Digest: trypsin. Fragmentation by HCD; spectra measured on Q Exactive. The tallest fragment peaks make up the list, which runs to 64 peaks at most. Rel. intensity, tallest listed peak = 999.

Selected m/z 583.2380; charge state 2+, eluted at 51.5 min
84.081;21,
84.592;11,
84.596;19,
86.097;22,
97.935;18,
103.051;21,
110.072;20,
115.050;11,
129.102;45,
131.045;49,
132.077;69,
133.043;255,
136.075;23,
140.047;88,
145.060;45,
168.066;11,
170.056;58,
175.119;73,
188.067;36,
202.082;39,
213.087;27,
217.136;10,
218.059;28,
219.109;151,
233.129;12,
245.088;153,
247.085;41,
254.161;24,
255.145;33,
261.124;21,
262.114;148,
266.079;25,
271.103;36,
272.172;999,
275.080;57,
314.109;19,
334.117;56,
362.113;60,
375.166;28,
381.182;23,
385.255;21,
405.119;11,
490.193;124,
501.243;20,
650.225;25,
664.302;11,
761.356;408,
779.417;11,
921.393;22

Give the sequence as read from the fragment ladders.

The precursor ion at m/z 583.2380 carries charge 2+, so its neutral mass is 1164.461 Da.

Start at 19.018 (water plus a proton) and follow the y series from the C-terminus:
y1 175.119: +156.101 = R
y2 272.172: +97.053 = P
y4 501.243: +229.071 = a gap that could be D + N
y5 664.302: +163.059 = Y
y6 761.356: +97.054 = P
y7 921.393: +160.037 = C(+57.02)
Taking the last y ion from MH+ leaves 244.08 = a gap that could be D + E, or M(+15.99) + P

b ladder from the N-terminus, baseline proton = 1.007:
b1 131.045: +130.038 = S with the terminal +43.01
b2 188.067: +57.022 = G
b3 245.088: +57.021 = G
b4 405.119: +160.031 = C(+57.02)

So far the sequence reads (carb)-SGGC(cam)PY[229.071 Da]PR, with masses in place of the unread parts.

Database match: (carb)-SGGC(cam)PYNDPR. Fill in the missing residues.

The gap of 229.071 is ND, calculated 229.070.
Its calculated mass is 1164.462 Da, and the precursor gives 1164.461.

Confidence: strong, 90%
Assignments:
272.172  y2
761.356  y6
133.043  imm C(cam)
245.088  b3
490.193  internal-PYND
175.119  y1
170.056  b2-18
275.080  internal-GGC(cam)
131.045  b1
188.067  b2
255.145  y2-17
375.166  internal-PYN
218.059  internal-GC(cam)
213.087  internal-DP
254.161  y2-18
136.075  imm Y
381.182  y6^2
921.393  y7
261.124  internal-PY
103.051  a1
501.243  y4
233.129  internal-PY-28
664.302  y5
115.050  internal-GG
405.119  b4